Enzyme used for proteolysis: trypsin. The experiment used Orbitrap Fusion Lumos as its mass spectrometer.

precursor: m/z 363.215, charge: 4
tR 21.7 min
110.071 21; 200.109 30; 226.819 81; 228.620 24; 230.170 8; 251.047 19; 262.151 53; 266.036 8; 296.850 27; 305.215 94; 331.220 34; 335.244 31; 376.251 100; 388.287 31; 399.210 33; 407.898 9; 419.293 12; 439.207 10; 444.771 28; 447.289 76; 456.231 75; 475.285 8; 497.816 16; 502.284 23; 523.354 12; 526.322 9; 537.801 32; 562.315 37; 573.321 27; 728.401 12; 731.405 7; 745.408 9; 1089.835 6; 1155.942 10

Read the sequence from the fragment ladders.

For precursor m/z 363.215 and charge 4+: neutral mass 1448.831 Da.

y ladder from the C-terminus, baseline water + proton = 19.018:
y2 262.151: +243.133 = a gap that may be R + S (this step gives no order)
y3 399.210: +137.059 = H
y4 456.231: +57.021 = G
Intact peptide (MH+) less the final y ion: 993.61 = an unresolved gap

Reading the b ions from the N-terminus, with a proton (1.007) as the start:
b1 376.251: +375.244 = A with the terminal +304.21
b2 447.289: +71.038 = A
b3 562.315: +115.026 = D

Between the cleavages of b 562.315 and y 456.231, by the precursor mass: 432.30 = K(+304.21)

So far the sequence reads [TMTpro]-AADK[TMTpro]GH[243.133], with masses in place of the unread parts.

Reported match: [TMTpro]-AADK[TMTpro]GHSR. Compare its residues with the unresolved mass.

243.133 Da is SR, whose residues add up to 243.133.
The peptide's calculated mass is 1448.835 Da.

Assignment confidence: secure
Annotation:
ion	m/z
imm H	110.071
y3(2+)	200.109
y4(2+)	228.620
y2	262.151
y5(3+)	296.850
intact tag	305.215
b1	376.251
y3	399.210
a2	419.293
y4-NH3	439.207
y5(2+)	444.771
b2	447.289
y4	456.231
b4(2+)	497.816
y6(2+)	502.284
b5(2+)	526.322
y7(2+)	537.801
b3	562.315